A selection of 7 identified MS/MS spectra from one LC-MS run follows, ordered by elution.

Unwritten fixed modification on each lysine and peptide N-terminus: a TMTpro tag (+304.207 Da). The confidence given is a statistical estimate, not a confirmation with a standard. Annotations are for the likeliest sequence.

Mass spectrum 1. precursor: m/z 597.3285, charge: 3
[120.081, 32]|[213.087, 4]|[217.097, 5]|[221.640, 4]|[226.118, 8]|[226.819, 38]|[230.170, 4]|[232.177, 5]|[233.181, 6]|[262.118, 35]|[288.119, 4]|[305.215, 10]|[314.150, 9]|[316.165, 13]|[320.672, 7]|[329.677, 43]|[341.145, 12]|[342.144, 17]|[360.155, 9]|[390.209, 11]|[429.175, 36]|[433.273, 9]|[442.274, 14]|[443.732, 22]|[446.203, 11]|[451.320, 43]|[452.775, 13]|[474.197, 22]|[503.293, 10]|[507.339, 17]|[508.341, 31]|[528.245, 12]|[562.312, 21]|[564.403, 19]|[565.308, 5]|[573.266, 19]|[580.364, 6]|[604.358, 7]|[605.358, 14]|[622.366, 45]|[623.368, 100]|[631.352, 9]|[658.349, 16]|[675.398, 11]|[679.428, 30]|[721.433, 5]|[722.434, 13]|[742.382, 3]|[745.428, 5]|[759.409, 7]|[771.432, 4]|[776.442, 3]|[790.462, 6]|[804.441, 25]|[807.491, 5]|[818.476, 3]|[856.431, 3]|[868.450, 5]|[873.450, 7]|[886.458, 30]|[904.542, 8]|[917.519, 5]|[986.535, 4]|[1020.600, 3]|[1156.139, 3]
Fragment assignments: y3+ +SQR at 390.21, y4+ +L at 503.29, y5+ +Q at 631.35, y6+ +Q at 759.41, y7+ +N at 873.45, y8+ +I at 986.54, b1+ +Q at 433.27, b2+ +E at 562.31, b3+ +L at 675.40, b4+ +E at 804.44, b5+ +I at 917.52, y6-NH3+ at 742.38, y7-NH3+ at 856.43, a4+ at 776.44, whole tag at 305.22
Possible peptides:
1. QELEINQQLSQR, probability 90%

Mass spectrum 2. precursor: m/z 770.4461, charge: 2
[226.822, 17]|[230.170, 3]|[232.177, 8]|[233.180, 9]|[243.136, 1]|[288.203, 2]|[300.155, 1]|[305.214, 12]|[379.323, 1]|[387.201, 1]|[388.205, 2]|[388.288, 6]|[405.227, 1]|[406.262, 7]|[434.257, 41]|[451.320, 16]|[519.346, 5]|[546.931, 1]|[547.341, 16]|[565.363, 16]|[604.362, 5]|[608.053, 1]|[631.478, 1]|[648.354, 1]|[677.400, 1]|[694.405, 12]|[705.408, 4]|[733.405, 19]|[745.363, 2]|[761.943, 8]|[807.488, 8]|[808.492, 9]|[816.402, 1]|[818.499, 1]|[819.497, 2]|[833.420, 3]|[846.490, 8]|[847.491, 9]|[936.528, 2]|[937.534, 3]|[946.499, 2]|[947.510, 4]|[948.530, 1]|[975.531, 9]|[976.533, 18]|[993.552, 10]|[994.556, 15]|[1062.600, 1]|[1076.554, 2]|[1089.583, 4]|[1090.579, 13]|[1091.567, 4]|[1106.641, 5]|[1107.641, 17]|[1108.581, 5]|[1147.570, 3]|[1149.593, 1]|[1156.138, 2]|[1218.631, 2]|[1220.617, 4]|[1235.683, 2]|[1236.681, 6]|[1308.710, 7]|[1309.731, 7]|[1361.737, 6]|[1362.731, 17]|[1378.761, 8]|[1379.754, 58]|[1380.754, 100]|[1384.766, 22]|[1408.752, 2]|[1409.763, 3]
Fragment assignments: y1+ +K at 451.32, y2+ +N at 565.36, y3+ +E at 694.41, y4+ +L at 807.49, y5+ +E at 936.53, y6+ +G at 993.55, y7+ +I at 1106.64, b1+ +E at 434.26, b2+ +I at 547.34, b3+ +G at 604.36, b4+ +E at 733.41, b5+ +L at 846.49, b6+ +E at 975.53, b7+ +N at 1089.58, y6-NH3+ at 976.53, a1+ at 406.26, a2+ at 519.35, a4+ at 705.41, a5+ at 818.50, int. IGE at 300.16, whole tag at 305.21, y5+ isotope at 937.53
Possible peptides:
1. EIGELENK, probability 99%

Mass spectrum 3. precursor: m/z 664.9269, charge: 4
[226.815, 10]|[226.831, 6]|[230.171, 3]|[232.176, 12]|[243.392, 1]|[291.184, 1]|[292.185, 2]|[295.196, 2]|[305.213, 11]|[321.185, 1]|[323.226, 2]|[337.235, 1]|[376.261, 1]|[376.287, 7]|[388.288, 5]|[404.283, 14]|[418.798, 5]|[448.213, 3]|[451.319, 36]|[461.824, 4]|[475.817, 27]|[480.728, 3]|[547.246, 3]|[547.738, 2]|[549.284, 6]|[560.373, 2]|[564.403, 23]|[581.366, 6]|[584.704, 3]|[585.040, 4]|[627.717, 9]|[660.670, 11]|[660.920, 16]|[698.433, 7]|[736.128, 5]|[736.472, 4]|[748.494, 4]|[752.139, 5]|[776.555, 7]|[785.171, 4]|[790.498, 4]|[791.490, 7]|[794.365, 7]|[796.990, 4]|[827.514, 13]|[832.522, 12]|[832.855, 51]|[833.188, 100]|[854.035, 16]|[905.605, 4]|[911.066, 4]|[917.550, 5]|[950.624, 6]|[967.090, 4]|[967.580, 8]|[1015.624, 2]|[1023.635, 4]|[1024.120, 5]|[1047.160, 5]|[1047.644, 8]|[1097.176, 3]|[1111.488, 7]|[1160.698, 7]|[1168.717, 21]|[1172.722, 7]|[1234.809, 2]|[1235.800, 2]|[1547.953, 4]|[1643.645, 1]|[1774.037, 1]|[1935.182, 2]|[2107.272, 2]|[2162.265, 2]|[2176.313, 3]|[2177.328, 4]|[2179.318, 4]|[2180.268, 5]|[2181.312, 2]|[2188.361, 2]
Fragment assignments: y1+ +K at 451.32, y2+ +I at 564.40, y4+ +IV at 776.56, y5+ +E at 905.61, y8++ +TGK at 748.49, y10++ +PN at 854.04, y11++ +N at 911.07, b1+ +V at 404.28, b2++ +K at 418.80, b3+ +N at 950.62, b3++ at 475.82, b5++ +PN at 581.37, b8+++ +TGK at 584.70, b9+++ +E at 627.72, b11++ +IV at 1047.16, b11+++ at 698.43, b12+++ +I at 736.13, y9-NH3++ at 796.99, b12-H2O+ at 2188.36, a1+ at 376.29, precursor-NH3++++ at 660.67, whole tag at 305.21, b8+++ isotope at 585.04, precursor-NH3++++ isotope at 660.92
Possible peptides:
1. VKNPNTGKEIVIK, probability 99%

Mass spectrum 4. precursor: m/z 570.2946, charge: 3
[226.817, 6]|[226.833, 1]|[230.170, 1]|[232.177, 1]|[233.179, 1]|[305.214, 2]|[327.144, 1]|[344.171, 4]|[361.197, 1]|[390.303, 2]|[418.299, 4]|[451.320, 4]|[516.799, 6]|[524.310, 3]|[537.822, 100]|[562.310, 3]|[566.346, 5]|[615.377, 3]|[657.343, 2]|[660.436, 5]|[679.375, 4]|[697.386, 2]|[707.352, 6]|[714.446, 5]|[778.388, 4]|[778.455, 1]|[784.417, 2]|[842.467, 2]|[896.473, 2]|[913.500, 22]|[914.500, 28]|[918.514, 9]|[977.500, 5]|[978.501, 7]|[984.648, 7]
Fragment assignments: y1+ +K at 451.32, y2+ +D at 566.35, y3+ +M at 697.39, y4+ +S at 784.42, b4+ at 707.35, b5+ +A at 778.39, y3-H2O+ at 679.38, whole tag at 305.21
Possible peptides:
1. SDAEAFSMDK, probability 90%

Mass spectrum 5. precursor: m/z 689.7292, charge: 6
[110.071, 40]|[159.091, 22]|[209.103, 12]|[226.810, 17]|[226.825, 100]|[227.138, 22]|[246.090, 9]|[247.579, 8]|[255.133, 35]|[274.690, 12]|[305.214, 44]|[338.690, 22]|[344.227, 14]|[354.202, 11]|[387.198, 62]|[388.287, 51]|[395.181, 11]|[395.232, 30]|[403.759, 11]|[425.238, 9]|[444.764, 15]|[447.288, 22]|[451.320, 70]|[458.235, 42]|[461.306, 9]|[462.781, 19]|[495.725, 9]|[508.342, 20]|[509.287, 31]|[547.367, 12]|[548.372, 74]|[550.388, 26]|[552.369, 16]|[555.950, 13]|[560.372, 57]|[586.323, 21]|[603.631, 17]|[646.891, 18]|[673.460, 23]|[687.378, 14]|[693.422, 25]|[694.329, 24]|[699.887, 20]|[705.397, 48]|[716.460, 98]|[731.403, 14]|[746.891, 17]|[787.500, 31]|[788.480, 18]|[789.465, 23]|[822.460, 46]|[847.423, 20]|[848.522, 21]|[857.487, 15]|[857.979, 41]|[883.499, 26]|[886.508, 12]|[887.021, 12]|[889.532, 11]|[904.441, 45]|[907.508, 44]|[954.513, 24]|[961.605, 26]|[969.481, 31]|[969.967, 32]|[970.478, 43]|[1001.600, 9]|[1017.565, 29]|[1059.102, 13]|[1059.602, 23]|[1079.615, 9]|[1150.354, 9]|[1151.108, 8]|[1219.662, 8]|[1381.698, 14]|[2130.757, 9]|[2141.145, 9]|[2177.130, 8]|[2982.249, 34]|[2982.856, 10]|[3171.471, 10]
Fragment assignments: y6+ at 687.38, y8+ +PV at 883.50, y13++ at 886.51, y16++ +PTF at 1059.10, b3++ +FSH at 338.69, b4+ +L at 789.47, b4++ at 395.23, b5++ +V at 444.76, b6+ +E at 1017.57, b6++ at 509.29, b8++ +PG at 586.32, b10++ +LN at 699.89, b13+++ +WKP at 705.40, imm. H at 110.07, imm. W at 159.09, whole tag at 305.21, y16++ isotope at 1059.60
Possible peptides:
1. FSHLVEPGLNWKPTFIDEVKPVNVEAVR, probability 90%

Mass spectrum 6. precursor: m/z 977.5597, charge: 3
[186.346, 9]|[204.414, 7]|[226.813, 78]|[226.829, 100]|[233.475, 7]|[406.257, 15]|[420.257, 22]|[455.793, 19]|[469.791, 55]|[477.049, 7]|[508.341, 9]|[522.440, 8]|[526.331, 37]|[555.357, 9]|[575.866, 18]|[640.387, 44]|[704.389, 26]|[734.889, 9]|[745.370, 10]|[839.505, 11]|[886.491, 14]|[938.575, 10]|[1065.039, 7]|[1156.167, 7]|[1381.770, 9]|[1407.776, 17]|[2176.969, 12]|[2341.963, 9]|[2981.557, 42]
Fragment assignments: y2+ +GK at 508.34, y5+ +SQY at 886.49, y10+ at 1407.78, y10++ at 704.39, b2+ +LH at 555.36, b5+ +NGL at 839.51, b5++ at 420.26, b6+ +V at 938.58, b6++ at 469.79, b7++ +I at 526.33, b8++ +V at 575.87, b9++ +E at 640.39
Possible peptides:
1. LHNGLVIVEMLPPIDVSQYGK, probability 90%

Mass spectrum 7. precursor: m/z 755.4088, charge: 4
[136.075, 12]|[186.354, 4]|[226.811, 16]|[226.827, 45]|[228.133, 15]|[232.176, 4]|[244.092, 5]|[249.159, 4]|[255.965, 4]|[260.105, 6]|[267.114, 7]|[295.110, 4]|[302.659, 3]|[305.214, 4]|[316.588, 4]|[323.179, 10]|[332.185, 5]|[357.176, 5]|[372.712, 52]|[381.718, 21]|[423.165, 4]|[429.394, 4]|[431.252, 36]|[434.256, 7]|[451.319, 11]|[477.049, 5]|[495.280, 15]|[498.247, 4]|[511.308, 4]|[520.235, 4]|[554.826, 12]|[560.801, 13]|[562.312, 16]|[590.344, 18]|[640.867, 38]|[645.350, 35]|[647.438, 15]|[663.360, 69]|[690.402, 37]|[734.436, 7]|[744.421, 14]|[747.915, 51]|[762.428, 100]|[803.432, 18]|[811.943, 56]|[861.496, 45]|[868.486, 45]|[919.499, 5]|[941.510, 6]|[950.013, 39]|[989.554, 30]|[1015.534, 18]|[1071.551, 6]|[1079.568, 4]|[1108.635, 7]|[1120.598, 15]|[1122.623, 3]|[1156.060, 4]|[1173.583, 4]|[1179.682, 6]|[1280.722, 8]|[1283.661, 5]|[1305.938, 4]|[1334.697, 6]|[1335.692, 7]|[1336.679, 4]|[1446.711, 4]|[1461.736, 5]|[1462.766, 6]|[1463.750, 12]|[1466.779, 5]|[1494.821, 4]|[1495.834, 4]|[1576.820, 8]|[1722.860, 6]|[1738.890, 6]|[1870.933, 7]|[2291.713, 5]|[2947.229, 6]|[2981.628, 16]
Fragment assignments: y1+ +K at 451.32, y3+ +PV at 647.44, y6++ +MSR at 511.31, y7+ +S at 1108.64, y7++ at 554.83, y8+ +A at 1179.68, y8++ at 590.34, y9+ +T at 1280.72, y9++ at 640.87, y10++ +V at 690.40, y11+ +D at 1494.82, y11++ at 747.92, y12++ +Q at 811.94, y13++ +L at 868.49, y14++ +Y at 950.01, y15++ +M at 1015.53, y16++ +Q at 1079.57, b1+ +E at 434.26, b3+ +GA at 562.31, b4+ +T at 663.36, b5+ +V at 762.43, b6+ +V at 861.50, b7+ +Q at 989.55, b8+ +M at 1120.60, b9+ +Y at 1283.66, b13+ at 1738.89, y12-NH3++ at 803.43, y14-NH3++ at 941.51, b4-H2O+ at 645.35, b5-H2O+ at 744.42, a5+ at 734.44, int. VQ at 228.13, int. QD at 244.09, int. QM at 260.11, int. MY-CO at 267.11, int. MY at 295.11, int. LQD at 357.18, int. QMY at 423.17, int. YLQD at 520.24, imm. Y at 136.08, whole tag at 305.21, y11+ isotope at 1495.83
Possible peptides:
1. EGATVVQMYLQDVTASMSRPVK, probability 99%

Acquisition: Protease used: trypsin. Spectrometer: Orbitrap Fusion Lumos.